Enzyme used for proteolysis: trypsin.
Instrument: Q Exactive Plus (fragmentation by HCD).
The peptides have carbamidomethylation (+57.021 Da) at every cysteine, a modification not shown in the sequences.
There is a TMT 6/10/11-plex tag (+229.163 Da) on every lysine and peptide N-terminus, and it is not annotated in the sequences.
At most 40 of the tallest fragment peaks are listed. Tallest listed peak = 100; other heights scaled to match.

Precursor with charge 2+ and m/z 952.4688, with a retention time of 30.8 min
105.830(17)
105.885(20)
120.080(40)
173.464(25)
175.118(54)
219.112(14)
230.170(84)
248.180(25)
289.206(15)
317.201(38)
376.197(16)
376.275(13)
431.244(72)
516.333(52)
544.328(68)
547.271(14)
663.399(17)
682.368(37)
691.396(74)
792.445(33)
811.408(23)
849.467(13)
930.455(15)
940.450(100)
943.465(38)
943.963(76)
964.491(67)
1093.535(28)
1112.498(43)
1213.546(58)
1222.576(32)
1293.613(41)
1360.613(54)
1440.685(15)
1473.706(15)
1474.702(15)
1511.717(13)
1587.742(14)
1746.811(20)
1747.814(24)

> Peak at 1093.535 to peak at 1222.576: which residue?
Between the peaks lies a gap of 129.041, matching glutamate (E), for which the residue mass is 129.043.

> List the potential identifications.
SNLFTGDEEAFAFAR, 99%

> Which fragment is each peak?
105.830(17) ?
105.885(20) ?
120.080(40) immonium F
173.464(25) ?
175.118(54) y1
219.112(14) AF internal
230.170(84) intact tag
248.180(25) ?
289.206(15) a1
317.201(38) b1
376.197(16) y3-17
376.275(13) ?
431.244(72) b2
516.333(52) a3
544.328(68) b3
547.271(14) ?
663.399(17) a4
682.368(37) y6
691.396(74) b4
792.445(33) b5
811.408(23) y7
849.467(13) b6
930.455(15) ?
940.450(100) y8
943.465(38) precursor-18(2+)
943.963(76) precursor-17(2+)
964.491(67) b7
1093.535(28) b8
1112.498(43) y10
1213.546(58) y11
1222.576(32) b9
1293.613(41) b10
1360.613(54) y12
1440.685(15) b11
1473.706(15) y13
1474.702(15) y13 13C
1511.717(13) b12
1587.742(14) y14
1746.811(20) ?
1747.814(24) ?

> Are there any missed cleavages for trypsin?
Missed cleavages: none.

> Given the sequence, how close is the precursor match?
-4.4 ppm, based on a calculated m/z of 952.4730.

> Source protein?
Uncharacterized protein (CTHT_0036110, G0S7A0, Chaetomium thermophilum), residues 496 to 510.